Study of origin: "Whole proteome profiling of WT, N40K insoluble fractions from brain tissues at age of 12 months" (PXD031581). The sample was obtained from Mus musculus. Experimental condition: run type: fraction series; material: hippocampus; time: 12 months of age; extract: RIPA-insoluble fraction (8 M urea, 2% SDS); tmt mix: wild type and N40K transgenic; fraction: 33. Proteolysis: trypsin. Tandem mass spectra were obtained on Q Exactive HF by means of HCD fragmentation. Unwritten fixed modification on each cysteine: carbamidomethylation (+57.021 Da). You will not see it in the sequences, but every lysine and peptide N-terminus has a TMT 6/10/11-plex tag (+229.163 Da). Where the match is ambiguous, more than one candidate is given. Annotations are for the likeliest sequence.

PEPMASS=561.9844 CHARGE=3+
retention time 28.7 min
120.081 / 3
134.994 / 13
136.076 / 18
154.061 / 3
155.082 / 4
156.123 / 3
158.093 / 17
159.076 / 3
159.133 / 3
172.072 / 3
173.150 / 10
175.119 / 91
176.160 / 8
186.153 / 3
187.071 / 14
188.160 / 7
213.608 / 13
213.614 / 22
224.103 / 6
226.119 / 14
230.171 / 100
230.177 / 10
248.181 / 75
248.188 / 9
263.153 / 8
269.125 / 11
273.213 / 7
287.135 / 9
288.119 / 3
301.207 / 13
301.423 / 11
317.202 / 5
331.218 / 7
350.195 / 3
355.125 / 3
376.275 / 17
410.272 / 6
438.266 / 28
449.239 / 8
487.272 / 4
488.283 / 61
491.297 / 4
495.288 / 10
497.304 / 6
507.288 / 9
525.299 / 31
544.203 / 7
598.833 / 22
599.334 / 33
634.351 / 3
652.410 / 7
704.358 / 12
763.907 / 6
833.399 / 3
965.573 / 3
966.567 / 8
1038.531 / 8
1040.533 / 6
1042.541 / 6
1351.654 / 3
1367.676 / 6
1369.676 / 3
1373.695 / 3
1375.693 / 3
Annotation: y_1 +R = 175.119; y_4 +AIQ(+0.98) = 488.283; y_6 +TD = 704.358; y_7 +E = 833.399; b_1 +T = 331.218; b_6++ = 598.833; b_7++ +A = 634.351; y_1-NH3 = 158.093; y_2-NH3 = 287.135; internal TDA = 288.119; Imm-Y = 136.076; intact tag = 230.171
Proposed sequence: TKYETDAIQ(+0.98)R 99%
Mods: deamidation on Q9
Chemical formula: C68[13C]8H124N16[15N]2O24
Calculated mass: 1682.9245 Da
Matched intensity: 40%
Bond coverage: 6 of 9
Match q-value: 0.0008
Precursor neutral mass: 1682.931 Da
Order not shown by the fragments: K2-Y3, T5-D6, I8-Q9